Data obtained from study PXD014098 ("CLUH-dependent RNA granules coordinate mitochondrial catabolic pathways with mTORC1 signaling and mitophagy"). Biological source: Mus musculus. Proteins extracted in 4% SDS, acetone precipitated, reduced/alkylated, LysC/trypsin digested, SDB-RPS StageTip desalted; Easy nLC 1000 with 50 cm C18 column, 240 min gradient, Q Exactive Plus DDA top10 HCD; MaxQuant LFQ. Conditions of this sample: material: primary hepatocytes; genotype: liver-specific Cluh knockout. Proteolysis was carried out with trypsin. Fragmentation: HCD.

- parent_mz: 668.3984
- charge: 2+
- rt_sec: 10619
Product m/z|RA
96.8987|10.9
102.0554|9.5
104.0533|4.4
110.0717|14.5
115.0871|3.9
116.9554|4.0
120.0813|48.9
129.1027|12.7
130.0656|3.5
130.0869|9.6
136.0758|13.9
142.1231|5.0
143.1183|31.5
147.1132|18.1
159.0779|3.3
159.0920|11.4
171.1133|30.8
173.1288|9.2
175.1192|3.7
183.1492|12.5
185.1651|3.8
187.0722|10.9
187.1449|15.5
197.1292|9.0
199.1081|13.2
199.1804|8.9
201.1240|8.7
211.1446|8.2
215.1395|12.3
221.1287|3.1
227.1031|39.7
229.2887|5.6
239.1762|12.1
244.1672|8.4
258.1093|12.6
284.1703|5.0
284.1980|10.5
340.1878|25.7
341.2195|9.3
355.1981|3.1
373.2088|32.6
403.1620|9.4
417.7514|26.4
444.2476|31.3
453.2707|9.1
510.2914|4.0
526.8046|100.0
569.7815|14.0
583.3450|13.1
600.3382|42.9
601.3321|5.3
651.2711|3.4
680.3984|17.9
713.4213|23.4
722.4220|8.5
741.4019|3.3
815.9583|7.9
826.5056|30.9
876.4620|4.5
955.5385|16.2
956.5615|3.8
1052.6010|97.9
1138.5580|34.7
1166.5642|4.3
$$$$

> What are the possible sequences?
GLLPQ[Deamidated]LLGVAPEK [probable]; alternatively GLIPQ[Deamidated]LIGVAPEK [outside chance]

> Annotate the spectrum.
imm. E = 102.0554; y1-H2O = 129.1027; y1-NH3 = 130.0869; a2 = 143.1183; y1 = 147.1132; b2 = 171.1133; int. LP-CO = 183.1492; int. PQ[Deamidated]-CO = 199.1081; int. LP = 211.1446; int. PQ[Deamidated] = 227.1031; b3 = 284.1980; int. LPQ[Deamidated] = 340.1878; int. LGVA = 341.2195; y3-H2O = 355.1981; y3 = 373.2088; y4 = 444.2476; int. LLPQ[Deamidated] = 453.2707; b5 = 510.2914; y10++ = 526.8046; y11++ = 583.3450; y6 = 600.3382; y7 = 713.4213; y8 = 826.5056; y10 = 1052.6010